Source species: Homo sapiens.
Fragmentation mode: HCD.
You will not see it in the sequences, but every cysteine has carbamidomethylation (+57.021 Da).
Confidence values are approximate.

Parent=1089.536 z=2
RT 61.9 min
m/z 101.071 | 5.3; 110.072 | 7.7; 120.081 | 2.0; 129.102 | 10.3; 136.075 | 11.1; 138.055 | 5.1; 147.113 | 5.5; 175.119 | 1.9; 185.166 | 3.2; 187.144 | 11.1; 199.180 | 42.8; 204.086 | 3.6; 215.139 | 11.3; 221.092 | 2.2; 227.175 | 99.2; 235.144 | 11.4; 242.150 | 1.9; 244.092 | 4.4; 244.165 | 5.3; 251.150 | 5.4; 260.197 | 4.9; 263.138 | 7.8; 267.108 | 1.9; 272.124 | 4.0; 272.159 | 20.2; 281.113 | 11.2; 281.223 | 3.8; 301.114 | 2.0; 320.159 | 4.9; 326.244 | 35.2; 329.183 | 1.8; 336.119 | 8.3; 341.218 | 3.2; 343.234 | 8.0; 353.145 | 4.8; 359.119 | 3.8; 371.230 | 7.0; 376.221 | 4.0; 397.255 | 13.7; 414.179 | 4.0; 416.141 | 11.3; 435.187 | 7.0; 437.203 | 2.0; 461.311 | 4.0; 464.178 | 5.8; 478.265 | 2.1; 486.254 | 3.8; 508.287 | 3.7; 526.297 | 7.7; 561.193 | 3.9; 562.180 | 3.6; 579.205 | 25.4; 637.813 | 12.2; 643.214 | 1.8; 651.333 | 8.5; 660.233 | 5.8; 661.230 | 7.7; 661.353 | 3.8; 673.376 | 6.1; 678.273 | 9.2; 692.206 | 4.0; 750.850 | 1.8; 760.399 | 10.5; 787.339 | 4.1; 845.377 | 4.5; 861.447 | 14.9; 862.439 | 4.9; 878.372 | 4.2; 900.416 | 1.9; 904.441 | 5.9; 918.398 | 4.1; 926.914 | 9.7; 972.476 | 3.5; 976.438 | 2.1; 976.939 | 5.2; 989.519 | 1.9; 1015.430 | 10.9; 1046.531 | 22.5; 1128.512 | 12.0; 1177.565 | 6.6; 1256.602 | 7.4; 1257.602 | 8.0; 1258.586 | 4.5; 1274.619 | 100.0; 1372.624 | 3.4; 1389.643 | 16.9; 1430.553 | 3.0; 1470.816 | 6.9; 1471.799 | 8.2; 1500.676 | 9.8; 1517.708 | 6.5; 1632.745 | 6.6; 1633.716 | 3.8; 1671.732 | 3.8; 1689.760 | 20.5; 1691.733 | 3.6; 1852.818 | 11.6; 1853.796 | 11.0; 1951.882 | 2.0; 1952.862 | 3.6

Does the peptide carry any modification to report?
No, there is none to report.

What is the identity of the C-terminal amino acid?
The residue is lysine (K).

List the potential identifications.
LIVYGDQDPMGQTSFEHLK 0.99

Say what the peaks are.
{"101.07": "immonium Q", "110.07": "immonium H", "120.08": "immonium F", "129.10": "y1-18", "136.08": "immonium Y", "147.11": "y1", "199.18": "a2", "221.09": "internal YG", "227.18": "b2", "235.14": "internal VY-28", "244.09": "internal DQ", "251.15": "internal HL", "260.20": "y2", "263.14": "internal VY", "267.11": "internal EH", "301.11": "internal GDQ", "320.16": "internal VYG", "326.24": "b3", "336.12": "internal YGD", "359.12": "internal DQD", "376.22": "internal IVY", "397.26": "y3", "414.18": "internal FEH", "416.14": "internal GDQD", "435.19": "internal VYGD", "464.18": "internal YGDQ", "508.29": "y4-18", "526.30": "y4", "637.81": "y11(2+)", "661.35": "b6", "760.40": "y6", "845.38": "y15(2+)", "861.45": "y7", "904.44": "b8", "918.40": "y16-17(2+)", "926.91": "y16(2+)", "972.48": "y8-17", "976.44": "y17(2+)", "1046.53": "y9", "1177.57": "y10", "1256.60": "y11-18", "1257.60": "y11-17", "1274.62": "y11", "1372.62": "y12-17", "1389.64": "y12", "1500.68": "y13-17", "1517.71": "y13", "1632.75": "y14", "1671.73": "y15-18", "1689.76": "y15", "1852.82": "y16", "1951.88": "y17"}

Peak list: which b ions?
b2, b3, b6 and b8.

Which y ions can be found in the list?
y1, y2, y3, y4, y6, y7, y9, y10, y11, y12, y13, y14, y15, y16 and y17.